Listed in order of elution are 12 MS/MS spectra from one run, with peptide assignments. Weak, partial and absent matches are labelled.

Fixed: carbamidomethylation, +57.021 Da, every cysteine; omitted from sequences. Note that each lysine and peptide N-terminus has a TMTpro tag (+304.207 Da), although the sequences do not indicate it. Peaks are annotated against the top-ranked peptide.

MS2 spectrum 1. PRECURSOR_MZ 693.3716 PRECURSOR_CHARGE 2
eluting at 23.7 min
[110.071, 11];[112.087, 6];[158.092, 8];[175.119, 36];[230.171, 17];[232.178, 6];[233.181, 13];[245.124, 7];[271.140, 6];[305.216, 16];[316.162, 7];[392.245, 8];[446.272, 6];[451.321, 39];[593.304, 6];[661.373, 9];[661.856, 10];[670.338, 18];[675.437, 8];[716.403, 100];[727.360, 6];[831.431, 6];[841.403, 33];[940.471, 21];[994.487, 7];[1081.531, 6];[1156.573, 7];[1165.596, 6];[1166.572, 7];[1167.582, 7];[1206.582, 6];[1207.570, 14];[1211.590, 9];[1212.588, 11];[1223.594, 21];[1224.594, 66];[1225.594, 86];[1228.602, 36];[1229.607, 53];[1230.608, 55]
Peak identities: 175.119 [y(1)]; 446.272 [y(4)]; 716.403 [y(7)]; 831.431 [y(8)]; 994.487 [y(9)]; 392.245 [b(1)]; 670.338 [b(3)]; 727.360 [b(4)]; 841.403 [b(5)]; 940.471 [b(6)]; 158.092 [y(1)-NH3]; 245.124 [y(2)-NH3]; 316.162 [y(3)-NH3]; 271.140 [internal-GNV]; 112.087 [immonium R-NH3]; 305.216 [cleaved tag]
Interpretation: SYDGNVLASR
Posterior probability: 0.99
Could also be: none found
Calculated mass: 1384.7271 Da; Source protein: WD repeat-containing protein 70 (WDR70, Q9NW82); Protein positions: 387-396; Termini: one end was not made by the enzyme; Residues the ladder does not order: L7-S9

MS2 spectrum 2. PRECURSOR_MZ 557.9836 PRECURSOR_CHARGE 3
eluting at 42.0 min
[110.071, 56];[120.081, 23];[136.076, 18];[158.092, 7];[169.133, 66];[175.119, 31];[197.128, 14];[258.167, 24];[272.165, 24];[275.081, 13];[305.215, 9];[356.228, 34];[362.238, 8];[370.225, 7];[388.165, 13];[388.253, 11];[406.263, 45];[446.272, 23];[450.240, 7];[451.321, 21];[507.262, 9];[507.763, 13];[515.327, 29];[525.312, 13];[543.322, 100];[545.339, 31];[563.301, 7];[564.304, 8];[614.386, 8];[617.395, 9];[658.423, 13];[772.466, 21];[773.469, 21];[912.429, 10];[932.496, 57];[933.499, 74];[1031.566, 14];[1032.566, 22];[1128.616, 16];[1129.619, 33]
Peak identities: 175.119 [y(1)]; 446.272 [y(4)]; 545.339 [y(5)]; 658.423 [y(6)]; 772.466 [y(7)]; 932.496 [y(8)]; 1031.566 [y(9)]; 1128.616 [y(10)]; 406.263 [b(1)]; 543.322 [b(2)]; 272.165 [b(2)^2]; 370.225 [b(4)^2]; 450.240 [b(5)^2]; 507.262 [b(6)^2]; 158.092 [y(1)-NH3]; 525.312 [b(2)-H2O]; 515.327 [a(2)]; 169.133 [internal-PV-CO]; 197.128 [internal-PV]; 275.081 [internal-CN]; 388.165 [internal-CNL]; 110.071 [immonium H]; 305.215 [cleaved tag]; 507.763 [b(6)^2 M+1]; 773.469 [y(7) M+1]; 933.499 [y(8) M+1]; 1032.566 [y(9) M+1]; 1129.619 [y(10) M+1]
Interpretation: THPVCNLVASLR isolated at M+1
Posterior probability: 0.99
Could also be: none found
Calculated mass: 1669.9259 Da; Source protein: Ubiquitin conjugation factor E4 B (UBE4B, O95155); Protein positions: 559-570; Residues the ladder does not order: A9-L11

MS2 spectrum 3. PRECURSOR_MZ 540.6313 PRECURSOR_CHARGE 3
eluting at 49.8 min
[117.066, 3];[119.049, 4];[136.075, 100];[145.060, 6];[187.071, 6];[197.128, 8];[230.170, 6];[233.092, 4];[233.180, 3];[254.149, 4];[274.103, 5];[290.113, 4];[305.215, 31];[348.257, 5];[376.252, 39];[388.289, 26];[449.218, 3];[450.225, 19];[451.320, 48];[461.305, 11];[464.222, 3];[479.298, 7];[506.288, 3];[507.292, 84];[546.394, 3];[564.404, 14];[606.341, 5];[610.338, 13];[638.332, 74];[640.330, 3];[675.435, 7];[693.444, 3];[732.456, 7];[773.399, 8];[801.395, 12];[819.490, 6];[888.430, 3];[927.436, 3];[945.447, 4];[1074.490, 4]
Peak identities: none made
Interpretation: not identified

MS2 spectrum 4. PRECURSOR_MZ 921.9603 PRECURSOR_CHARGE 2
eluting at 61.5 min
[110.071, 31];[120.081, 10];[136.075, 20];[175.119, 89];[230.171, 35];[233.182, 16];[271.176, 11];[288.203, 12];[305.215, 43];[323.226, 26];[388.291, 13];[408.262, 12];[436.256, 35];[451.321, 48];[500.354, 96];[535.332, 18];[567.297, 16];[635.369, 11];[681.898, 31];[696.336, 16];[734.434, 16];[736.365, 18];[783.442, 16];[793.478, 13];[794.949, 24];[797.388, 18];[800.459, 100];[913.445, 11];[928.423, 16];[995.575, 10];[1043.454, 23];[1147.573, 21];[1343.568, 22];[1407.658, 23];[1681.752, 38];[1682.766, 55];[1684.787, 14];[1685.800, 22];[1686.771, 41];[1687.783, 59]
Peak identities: 175.119 [y(1)]; 288.203 [y(2)]; 500.354 [y(4)]; 800.459 [y(7)]; 1147.573 [y(10)]; 1407.658 [y(12)]; 436.256 [b(1)]; 567.297 [b(2)]; 696.336 [b(3)]; 797.388 [b(4)]; 928.423 [b(5)]; 1043.454 [b(6)]; 1343.568 [b(9)]; 271.176 [y(2)-NH3]; 783.442 [y(7)-NH3]; 408.262 [a(1)]; 913.445 [prec-NH3^2]; 305.215 [cleaved tag]
Interpretation: MMETMDQGDVIIR
Posterior probability: 0.99
Could also be: none found
Calculated mass: 1841.9010 Da; Source protein: Transcription elongation factor SPT6 (SUPT6H, Q7KZ85); Protein positions: 1346-1358; Residues the ladder does not order: Q7-D9, V10-I11

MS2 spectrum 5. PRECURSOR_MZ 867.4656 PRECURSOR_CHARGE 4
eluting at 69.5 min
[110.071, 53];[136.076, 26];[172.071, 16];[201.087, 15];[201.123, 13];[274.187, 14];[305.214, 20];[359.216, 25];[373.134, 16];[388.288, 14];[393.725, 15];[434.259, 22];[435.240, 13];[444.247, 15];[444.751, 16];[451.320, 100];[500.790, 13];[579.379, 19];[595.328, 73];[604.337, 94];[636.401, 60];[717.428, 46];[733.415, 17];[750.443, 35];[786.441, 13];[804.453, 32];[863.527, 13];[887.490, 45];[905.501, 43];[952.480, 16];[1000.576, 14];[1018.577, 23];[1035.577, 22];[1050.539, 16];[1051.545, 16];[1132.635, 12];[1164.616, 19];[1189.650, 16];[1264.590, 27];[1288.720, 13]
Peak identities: 451.320 [y(1)]; 579.379 [y(2)]; 636.401 [y(3)]; 750.443 [y(4)]; 863.527 [y(5)]; 1035.577 [y(7)]; 1164.616 [y(8)]; 604.337 [b(3)]; 717.428 [b(4)]; 804.453 [b(5)]; 905.501 [b(6)]; 1018.577 [b(7)]; 1132.635 [b(8)]; 1189.650 [b(9)]; 1288.720 [b(10)]; 733.415 [y(4)-NH3]; 786.441 [b(5)-H2O]; 887.490 [b(6)-H2O]; 1000.576 [b(7)-H2O]; 172.071 [internal-NG]; 201.087 [internal-AE]; 201.123 [internal-LS]; 373.134 [internal-EQD]; 305.214 [cleaved tag]
Interpretation: NGQLSTINGVAEQDELSLQEGDLNGQK isolated at M+1
Posterior probability: 0.85
Could also be: none found
Calculated mass: 3464.7880 Da; Source protein: A-kinase anchor protein 12 (AKAP12, Q02952); Protein positions: 59-85; Residues the ladder does not order: N1-Q3, A11-Q19, G21-D22

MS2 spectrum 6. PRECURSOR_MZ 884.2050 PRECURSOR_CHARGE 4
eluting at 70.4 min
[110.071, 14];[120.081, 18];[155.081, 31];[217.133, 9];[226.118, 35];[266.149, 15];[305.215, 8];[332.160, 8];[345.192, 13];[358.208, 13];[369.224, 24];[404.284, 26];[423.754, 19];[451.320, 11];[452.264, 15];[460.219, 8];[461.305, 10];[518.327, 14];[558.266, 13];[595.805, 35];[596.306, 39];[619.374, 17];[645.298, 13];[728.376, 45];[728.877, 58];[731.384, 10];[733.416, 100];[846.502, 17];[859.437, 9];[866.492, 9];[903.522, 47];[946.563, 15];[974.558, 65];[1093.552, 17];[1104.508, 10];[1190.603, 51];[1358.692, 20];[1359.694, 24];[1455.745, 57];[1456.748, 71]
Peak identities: 369.224 [y(3)]; 731.384 [y(6)]; 859.437 [y(7)]; 1093.552 [y(9)]; 1190.603 [y(10)]; 595.805 [y(10)^2]; 1358.692 [y(12)]; 1455.745 [y(13)]; 728.376 [y(13)^2]; 404.284 [b(1)]; 461.305 [b(2)]; 518.327 [b(3)]; 619.374 [b(4)]; 733.416 [b(5)]; 846.502 [b(6)]; 903.522 [b(7)]; 974.558 [b(8)]; 946.563 [a(8)]; 155.081 [internal-PG]; 226.118 [internal-QP]; 266.149 [internal-PPA]; 332.160 [internal-SPF]; 460.219 [internal-QSPF]; 558.266 [internal-PGAFGQ]; 110.071 [immonium H]; 120.081 [immonium F]; 305.215 [cleaved tag]; 596.306 [y(10)^2 M+1]; 728.877 [y(13)^2 M+1]; 1359.694 [y(12) M+1]; 1456.748 [y(13) M+1]
Interpretation: VGGTNLGAPGAFGQSPFSQPPAPPHQNTFPPR isolated at M+1
Posterior probability: 0.65
Could also be: VGGTNLGAPGAFGQSPFSQ[Deamidated]PPAPPHQNTFPPR, 0.15; VGGTNLGAPGAFGQ[Deamidated]SPFSQPPAPPHQNTFPPR, 0.10
Source protein: Far upstream element-binding protein 3 (FUBP3, Q96I24); Protein positions: 425-456

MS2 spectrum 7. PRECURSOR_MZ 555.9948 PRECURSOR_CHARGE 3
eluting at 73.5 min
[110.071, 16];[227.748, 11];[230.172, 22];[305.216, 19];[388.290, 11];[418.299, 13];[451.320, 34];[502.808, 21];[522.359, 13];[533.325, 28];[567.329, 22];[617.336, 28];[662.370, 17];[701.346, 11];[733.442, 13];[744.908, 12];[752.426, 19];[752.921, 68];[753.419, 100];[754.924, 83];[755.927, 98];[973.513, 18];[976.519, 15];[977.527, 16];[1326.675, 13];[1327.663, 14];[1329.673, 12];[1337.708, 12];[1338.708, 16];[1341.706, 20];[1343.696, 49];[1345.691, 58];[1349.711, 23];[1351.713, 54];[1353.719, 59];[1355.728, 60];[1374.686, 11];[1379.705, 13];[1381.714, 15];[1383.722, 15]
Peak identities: none made
Interpretation: not identified

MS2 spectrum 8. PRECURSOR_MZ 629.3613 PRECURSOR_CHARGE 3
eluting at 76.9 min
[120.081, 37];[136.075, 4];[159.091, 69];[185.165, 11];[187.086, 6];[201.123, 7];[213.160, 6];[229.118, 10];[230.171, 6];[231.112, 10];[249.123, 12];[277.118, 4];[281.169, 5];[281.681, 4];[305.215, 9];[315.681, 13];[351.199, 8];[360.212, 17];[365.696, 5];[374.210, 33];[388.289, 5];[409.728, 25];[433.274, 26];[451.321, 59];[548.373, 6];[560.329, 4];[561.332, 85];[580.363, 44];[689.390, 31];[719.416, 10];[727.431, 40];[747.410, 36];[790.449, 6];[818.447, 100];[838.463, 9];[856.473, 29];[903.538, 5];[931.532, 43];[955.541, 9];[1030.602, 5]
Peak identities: 451.321 [y(1)]; 580.363 [y(2)]; 727.431 [y(3)]; 856.473 [y(4)]; 955.541 [y(5)]; 433.274 [b(1)]; 561.332 [b(2)]; 747.410 [b(3)]; 818.447 [b(4)]; 931.532 [b(5)]; 1030.602 [b(6)]; 281.681 [y(2)-H2O^2]; 838.463 [y(4)-H2O]; 719.416 [a(3)]; 790.449 [a(4)]; 903.538 [a(5)]; 185.165 [internal-LV-CO]; 201.123 [internal-VE-CO]; 213.160 [internal-LV]; 229.118 [internal-VE]; 249.123 [internal-EF-CO]; 277.118 [internal-EF]; 120.081 [immonium F]; 159.091 [immonium W]; 305.215 [cleaved tag]
Interpretation: QQWALVEFEK
Posterior probability: 0.99
Could also be: none found
Calculated mass: 1885.0595 Da; Source protein: Selenocysteine-specific elongation factor (EEFSEC, P57772); Protein positions: 409-418; Residues the ladder does not order: none

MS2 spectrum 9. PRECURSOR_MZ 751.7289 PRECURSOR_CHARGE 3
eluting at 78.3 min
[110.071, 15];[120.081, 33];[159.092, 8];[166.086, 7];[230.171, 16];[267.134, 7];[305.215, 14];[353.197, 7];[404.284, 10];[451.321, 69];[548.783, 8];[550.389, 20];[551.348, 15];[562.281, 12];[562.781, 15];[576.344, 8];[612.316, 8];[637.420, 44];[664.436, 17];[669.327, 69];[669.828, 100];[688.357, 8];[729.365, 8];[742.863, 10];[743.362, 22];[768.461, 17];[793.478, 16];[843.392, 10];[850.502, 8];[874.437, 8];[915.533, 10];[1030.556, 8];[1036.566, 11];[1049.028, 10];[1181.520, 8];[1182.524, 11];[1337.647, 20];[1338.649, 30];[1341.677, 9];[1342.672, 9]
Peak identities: 451.321 [y(1)]; 550.389 [y(2)]; 637.420 [y(3)]; 768.461 [y(4)]; 915.533 [y(5)]; 1030.556 [y(6)]; 576.344 [b(2)]; 353.197 [b(3)^2]; 562.281 [b(6)^2]; 1337.647 [b(8)]; 669.327 [b(8)^2]; 742.863 [b(9)^2]; 688.357 [b(3)-NH3]; 874.437 [b(4)-NH3]; 843.392 [b(11)-NH3^2]; 120.081 [immonium F]; 159.092 [immonium W]; 305.215 [cleaved tag]; 562.781 [b(6)^2 M+1]; 669.828 [b(8)^2 M+1]; 743.362 [b(9)^2 M+1]; 1338.649 [b(8) M+1]
Interpretation: RDEWMTVDFMSVK isolated at M+1
Posterior probability: 0.99
Could also be: none found
Calculated mass: 2251.1626 Da; Source protein: CWF19-like protein 2 (CWF19L2, Q2TBE0); Protein positions: 151-163; Residues the ladder does not order: R1-D2, W4-T6

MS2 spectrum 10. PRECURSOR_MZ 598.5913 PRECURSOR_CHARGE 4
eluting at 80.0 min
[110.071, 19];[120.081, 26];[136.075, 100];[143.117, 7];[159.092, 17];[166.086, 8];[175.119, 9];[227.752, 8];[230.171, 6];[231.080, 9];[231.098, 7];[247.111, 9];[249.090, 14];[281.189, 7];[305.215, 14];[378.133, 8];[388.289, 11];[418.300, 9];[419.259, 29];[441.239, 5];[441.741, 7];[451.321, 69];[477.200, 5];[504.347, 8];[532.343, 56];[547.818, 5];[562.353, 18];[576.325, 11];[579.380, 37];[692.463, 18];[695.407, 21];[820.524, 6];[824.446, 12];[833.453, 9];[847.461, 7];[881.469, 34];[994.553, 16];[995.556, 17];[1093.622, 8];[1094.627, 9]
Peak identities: 451.321 [y(1)]; 579.380 [y(2)]; 692.463 [y(3)]; 820.524 [y(4)]; 419.259 [b(1)]; 532.343 [b(2)]; 695.407 [b(3)]; 824.446 [b(4)]; 881.469 [b(5)]; 994.553 [b(6)]; 1093.622 [b(7)]; 562.353 [y(2)-NH3]; 504.347 [a(2)]; 231.080 [internal-M[Oxidation]T-H2O]; 231.098 [internal-TE]; 247.111 [internal-VM[Oxidation]]; 249.090 [internal-M[Oxidation]T]; 378.133 [internal-M[Oxidation]TE]; 477.200 [internal-VM[Oxidation]TE]; 136.075 [immonium Y]; 305.215 [cleaved tag]; 995.556 [b(6) M+1]; 1094.627 [b(7) M+1]
Interpretation: NLYEGLVM[Oxidation]TEVQIQK isolated at M+2
Posterior probability: 0.99
Could also be: none found
Calculated mass: 2388.3220 Da; Source protein: GrpE protein homolog 1, mitochondrial (GRPEL1, Q9HAV7); Protein positions: 139-153; Residues the ladder does not order: M8-V11

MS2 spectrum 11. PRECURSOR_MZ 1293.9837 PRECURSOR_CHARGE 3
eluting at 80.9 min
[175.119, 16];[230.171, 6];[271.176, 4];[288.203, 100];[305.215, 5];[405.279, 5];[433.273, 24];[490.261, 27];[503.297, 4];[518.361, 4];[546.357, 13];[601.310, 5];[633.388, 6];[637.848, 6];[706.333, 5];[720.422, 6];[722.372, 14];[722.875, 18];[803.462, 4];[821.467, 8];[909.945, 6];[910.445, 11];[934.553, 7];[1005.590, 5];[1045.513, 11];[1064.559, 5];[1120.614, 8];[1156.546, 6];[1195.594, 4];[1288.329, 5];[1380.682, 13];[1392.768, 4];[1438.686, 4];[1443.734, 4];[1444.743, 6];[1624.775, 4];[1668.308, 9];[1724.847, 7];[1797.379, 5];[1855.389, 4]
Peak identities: 175.119 [y(1)]; 288.203 [y(2)]; 490.261 [y(4)]; 706.333 [y(6)]; 1045.513 [y(9)]; 601.310 [y(10)^2]; 1443.734 [y(12)]; 722.372 [y(12)^2]; 909.945 [y(15)^2]; 433.273 [b(1)]; 546.357 [b(2)]; 633.388 [b(3)]; 720.422 [b(4)]; 821.467 [b(5)]; 934.553 [b(6)]; 1005.590 [b(7)]; 1120.614 [b(8)]; 271.176 [y(2)-NH3]; 803.462 [b(5)-H2O]; 405.279 [a(1)]; 518.361 [a(2)]; 305.215 [cleaved tag]; 722.875 [y(12)^2 M+1]; 910.445 [y(15)^2 M+1]; 1444.743 [y(12) M+1]
Interpretation: QISSTLADTAVAAQVN[Deamidated]GEPYDLERPLETDSDLR
Posterior probability: 0.60
Could also be: none found

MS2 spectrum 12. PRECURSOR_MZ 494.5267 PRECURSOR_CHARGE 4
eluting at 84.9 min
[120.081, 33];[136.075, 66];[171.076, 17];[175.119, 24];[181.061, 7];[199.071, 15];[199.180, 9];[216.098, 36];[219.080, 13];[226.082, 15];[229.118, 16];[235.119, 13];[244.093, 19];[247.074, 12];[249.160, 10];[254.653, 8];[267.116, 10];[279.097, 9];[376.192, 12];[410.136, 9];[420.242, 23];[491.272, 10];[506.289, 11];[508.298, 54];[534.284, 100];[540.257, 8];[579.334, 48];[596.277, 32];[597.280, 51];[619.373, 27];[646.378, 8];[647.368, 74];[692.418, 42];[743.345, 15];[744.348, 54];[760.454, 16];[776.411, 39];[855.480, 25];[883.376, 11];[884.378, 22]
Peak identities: 175.119 [y(1)]; 508.298 [y(4)]; 254.653 [y(4)^2]; 579.334 [y(5)]; 692.418 [y(6)]; 855.480 [y(7)]; 420.242 [b(1)]; 534.284 [b(2)]; 647.368 [b(3)]; 760.454 [b(4)]; 491.272 [y(4)-NH3]; 506.289 [a(2)]; 619.373 [a(3)]; 219.080 [internal-DM-CO]; 229.118 [internal-LD]; 235.119 [internal-PH]; 247.074 [internal-DM]; 410.136 [internal-DMY]; 136.075 [immonium Y]
Interpretation: DNLLLDMYLAPHVR isolated at M+1
Posterior probability: 0.99
Could also be: none found
Calculated mass: 1973.0729 Da; Source protein: COP9 signalosome complex subunit 1 (GPS1, Q13098); Protein positions: 350-363; Residues the ladder does not order: L5-M7, P11-V13

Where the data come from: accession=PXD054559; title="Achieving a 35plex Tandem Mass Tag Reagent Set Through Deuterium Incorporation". The sample originates from Homo sapiens. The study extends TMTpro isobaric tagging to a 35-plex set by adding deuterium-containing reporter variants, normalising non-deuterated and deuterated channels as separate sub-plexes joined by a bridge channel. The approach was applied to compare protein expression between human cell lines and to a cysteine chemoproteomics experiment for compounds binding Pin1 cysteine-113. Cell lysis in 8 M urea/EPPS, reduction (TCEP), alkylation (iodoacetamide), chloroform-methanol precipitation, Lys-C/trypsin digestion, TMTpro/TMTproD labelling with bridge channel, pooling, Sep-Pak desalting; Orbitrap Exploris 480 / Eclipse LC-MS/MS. Sample conditions: material: cells. Digested with trypsin. Frag. method: HCD.